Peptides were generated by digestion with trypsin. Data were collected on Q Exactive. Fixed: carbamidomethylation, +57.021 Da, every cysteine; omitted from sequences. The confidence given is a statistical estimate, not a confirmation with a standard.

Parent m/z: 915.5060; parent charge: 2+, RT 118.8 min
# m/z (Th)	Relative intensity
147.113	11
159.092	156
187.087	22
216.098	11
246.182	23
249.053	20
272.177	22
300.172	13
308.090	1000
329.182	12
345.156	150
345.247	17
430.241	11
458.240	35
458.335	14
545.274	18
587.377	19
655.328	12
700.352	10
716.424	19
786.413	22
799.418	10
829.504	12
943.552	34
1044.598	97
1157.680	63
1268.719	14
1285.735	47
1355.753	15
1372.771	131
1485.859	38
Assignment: SAWLSQLTNLEELVVK [almost certain, 99%]
Modifications: none
Elemental formula: C83H136N20O26
Cleavages seen: 13 of 15
Measured neutral mass: 1828.997 Da
Interpreted peaks: {"147.113": "y1", "246.182": "y2", "345.247": "y3", "458.335": "y4", "587.377": "y5", "716.424": "y6", "829.504": "y7", "943.552": "y8", "1044.598": "y9", "1157.680": "y10", "1285.735": "y11", "1372.771": "y12", "1485.859": "y13", "345.156": "b3", "458.240": "b4", "545.274": "b5", "786.413": "b7", "1268.719": "y11-NH3", "1355.753": "y12-NH3", "655.328": "b6-H2O", "216.098": "int SQ", "272.177": "int WL-CO", "300.172": "int WL", "329.182": "int LSQ", "159.092": "immonium W"}